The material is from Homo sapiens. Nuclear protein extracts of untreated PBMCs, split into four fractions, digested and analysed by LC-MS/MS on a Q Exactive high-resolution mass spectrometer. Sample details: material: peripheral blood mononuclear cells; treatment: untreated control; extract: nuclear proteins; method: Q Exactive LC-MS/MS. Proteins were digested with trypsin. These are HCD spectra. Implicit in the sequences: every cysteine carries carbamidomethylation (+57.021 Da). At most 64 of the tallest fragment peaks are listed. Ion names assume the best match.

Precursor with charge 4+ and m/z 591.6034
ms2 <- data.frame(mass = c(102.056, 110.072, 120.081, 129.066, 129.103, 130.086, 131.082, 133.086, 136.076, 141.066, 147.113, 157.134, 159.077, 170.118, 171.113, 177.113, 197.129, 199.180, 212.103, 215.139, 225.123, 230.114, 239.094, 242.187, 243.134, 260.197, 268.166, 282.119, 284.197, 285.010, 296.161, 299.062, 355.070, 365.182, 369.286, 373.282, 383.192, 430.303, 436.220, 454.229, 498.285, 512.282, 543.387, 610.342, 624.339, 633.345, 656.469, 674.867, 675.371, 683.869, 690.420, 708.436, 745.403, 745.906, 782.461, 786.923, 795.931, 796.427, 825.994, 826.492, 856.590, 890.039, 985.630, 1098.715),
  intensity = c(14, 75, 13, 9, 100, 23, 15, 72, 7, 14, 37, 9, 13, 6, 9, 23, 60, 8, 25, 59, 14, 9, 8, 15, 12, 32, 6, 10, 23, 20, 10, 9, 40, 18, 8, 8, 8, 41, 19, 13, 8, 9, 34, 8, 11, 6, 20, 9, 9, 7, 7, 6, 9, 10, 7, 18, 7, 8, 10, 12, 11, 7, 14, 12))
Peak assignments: 147.11 y1, 260.20 y2, 373.28 y3, 430.30 y4, 543.39 y5, 656.47 y6, 856.59 y8, 985.63 y9, 1098.72 y10, 690.42 y13^2+, 825.99 y16^2+, 890.04 y17^2+, 243.13 b2, 633.35 b13^2+, 129.10 y1-18, 130.09 y1-17, 242.19 y2-18, 225.12 b2-18, 296.16 b3-18, 383.19 b4-18, 454.23 b5-18, 624.34 b13-18^2+, 745.40 b15-18^2+, 795.93 b16-18^2+, 796.43 b16-17^2+, 102.06 a1, 215.14 a2, 131.08 int. AS-28, 141.07 int. AS-18, 159.08 int. AS, 171.11 int. LG, 212.10 int. ASA-18, 230.11 int. ASA, 282.12 int. SGH, 284.20 int. ILG, 110.07 Imm-H, 745.91 b15-18^2+ M+1, 826.49 y16^2+ M+1
Possible identities:
  ELASALKSALSGHLETVILGLLK [very strong]
Explained intensity: 64%
Neutral mass: 2362.384 Da